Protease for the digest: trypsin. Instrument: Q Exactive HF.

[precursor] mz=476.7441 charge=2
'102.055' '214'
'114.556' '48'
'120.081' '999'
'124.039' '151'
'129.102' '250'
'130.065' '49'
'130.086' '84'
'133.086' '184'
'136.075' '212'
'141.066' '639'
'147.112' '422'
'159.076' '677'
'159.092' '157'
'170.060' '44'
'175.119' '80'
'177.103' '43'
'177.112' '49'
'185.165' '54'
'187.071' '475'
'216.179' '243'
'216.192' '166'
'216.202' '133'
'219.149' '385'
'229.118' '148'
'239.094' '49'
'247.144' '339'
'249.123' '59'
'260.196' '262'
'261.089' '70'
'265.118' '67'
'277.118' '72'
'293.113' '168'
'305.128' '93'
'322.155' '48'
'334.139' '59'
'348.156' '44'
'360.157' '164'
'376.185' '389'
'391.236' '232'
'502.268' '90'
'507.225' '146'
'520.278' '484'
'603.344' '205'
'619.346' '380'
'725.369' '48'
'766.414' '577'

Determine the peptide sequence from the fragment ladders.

Precursor record: m/z 476.7441 | charge 2+ | neutral mass 951.474 Da.

y series | from C-terminus | start H2O + H+ (19.018):
y1 147.112: +128.094 = K
y2 260.196: +113.084 = L/I
y3 391.236: +131.040 = M
y4 520.278: +129.042 = E
y5 619.346: +99.068 = V
y6 766.414: +147.068 = F
End of the y ladder to MH+: 186.07 = possibly W, or A + D, or E + G (order not shown)

Beginning at a proton (1.007), read the b ions from the N-terminus:
b? 187.071: +186.064 = possibly W, or A + D, or E + G (order not shown)
b? 334.139: +147.068 = F

That gives [186.064 Da]FVEMLK; these steps do not settle the rest. L = Leu or Ile.

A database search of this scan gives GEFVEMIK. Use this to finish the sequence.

GE weighs 186.064, for the gap of 186.064.
Calculated mass 951.474 Da; observed 951.474 Da.

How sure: 0.99
Peak identities: 102.055 imm. E, 120.081 imm. F, 129.102 y1-H2O, 130.086 y1-NH3, 147.112 y1, 159.076 a2, 187.071 b2, 219.149 FV-CO internal, 229.118 VE internal, 247.144 FV internal, 249.123 EF-CO internal, 260.196 y2, 261.089 EM internal, 277.118 EF internal, 334.139 b3, 360.157 VEM internal, 376.185 EFV internal, 391.236 y3, 502.268 y4-H2O, 507.225 FVEM internal, 520.278 y4, 619.346 y5, 766.414 y6